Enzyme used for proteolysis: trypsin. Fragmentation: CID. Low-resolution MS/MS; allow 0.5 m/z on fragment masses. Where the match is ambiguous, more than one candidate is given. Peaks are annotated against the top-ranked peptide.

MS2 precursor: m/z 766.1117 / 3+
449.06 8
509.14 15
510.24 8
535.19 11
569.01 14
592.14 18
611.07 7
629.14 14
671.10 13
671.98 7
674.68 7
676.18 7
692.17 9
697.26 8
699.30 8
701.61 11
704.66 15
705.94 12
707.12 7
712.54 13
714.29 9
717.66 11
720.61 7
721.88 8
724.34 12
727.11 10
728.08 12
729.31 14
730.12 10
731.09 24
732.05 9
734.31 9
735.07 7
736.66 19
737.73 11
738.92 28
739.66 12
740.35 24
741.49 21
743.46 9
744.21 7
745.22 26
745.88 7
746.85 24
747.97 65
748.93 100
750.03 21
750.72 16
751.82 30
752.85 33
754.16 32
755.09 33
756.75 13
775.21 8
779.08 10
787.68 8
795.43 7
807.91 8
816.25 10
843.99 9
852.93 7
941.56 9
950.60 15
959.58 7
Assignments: {"535.19": "y5", "592.14": "y6 +G", "724.34": "b7", "795.43": "b8 +A", "752.85": "b15^2+", "852.93": "b17^2+ +TV", "959.58": "b20^2+ +GGV", "950.60": "y19^2+ or b20-H2O^2+"}
Sequences that fit:
  GLLLLDVAPLSLGIETVGGVMTK, probability 90%
Calculated monoisotopic mass: 2295.3124 Da
Error: +0.4 ppm
Share of listed intensity explained: 11%
Bonds covered: 6 of 22
Order not shown by the fragments: G1-V7, P9-E15, T16-V17, G19-V20, M21-K23